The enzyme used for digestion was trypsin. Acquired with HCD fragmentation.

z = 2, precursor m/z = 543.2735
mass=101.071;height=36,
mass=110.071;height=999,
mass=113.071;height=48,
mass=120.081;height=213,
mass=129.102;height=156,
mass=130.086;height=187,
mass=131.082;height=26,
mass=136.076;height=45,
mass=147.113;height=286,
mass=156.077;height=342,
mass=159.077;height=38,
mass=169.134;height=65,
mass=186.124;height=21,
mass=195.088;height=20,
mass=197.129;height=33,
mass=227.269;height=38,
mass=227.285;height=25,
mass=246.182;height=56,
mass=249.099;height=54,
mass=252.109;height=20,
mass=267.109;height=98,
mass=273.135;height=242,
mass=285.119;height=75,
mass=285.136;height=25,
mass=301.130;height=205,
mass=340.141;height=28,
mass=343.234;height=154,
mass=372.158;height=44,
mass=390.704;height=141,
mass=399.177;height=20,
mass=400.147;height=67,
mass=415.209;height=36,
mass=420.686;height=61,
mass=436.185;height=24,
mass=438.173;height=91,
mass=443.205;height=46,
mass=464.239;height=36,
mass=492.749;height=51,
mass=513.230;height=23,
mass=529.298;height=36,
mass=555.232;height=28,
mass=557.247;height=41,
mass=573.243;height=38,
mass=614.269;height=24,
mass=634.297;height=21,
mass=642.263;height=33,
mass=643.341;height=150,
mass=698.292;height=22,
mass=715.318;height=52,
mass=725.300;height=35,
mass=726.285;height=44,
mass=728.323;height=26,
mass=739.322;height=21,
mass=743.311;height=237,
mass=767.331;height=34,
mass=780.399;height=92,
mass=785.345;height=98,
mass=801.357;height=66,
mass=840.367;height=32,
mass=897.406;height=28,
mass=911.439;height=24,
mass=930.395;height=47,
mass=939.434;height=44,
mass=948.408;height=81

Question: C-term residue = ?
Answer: K, lysine.

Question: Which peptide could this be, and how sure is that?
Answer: TGFHNGEPVK 99%

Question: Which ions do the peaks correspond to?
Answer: imm. H at 110.071 | y(1) at 147.113 | b(7) at 743.311 | imm. F at 120.081 | y(1)-NH3 at 130.086 | y(1)-H2O at 129.102 | y(3) at 343.234 | y(6) at 643.341 | y(7)++ at 390.704 | y(7) at 780.399 | int HNGE at 438.173 | int PV-CO at 169.134 | b(8)++ at 420.686 | y(2) at 246.182 | a(7) at 715.318 | y(9)++ at 492.749 | b(4) at 443.205 | b(9) at 939.434 | b(7)-NH3 at 726.285 | b(7)++ at 372.158 | b(5) at 557.247 | b(2) at 159.077 | a(4) at 415.209 | y(8)++ at 464.239 | y(5) at 529.298 | b(7)-H2O at 725.300 | int PV at 197.129 | b(8) at 840.367 | a(2) at 131.082 | int FH at 285.136 | a(9) at 911.439 | b(6) at 614.269 | int FHN at 399.177 | int HN at 252.109

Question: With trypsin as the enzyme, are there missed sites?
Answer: There are none.

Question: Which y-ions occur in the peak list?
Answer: y1, y2, y3, y5, y6, y7, y8 and y9.

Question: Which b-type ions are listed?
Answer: b2, b4, b5, b6, b7, b8 and b9.

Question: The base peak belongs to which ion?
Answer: Peak at m/z 110.071, assigned imm. H: the immonium ion of histidine.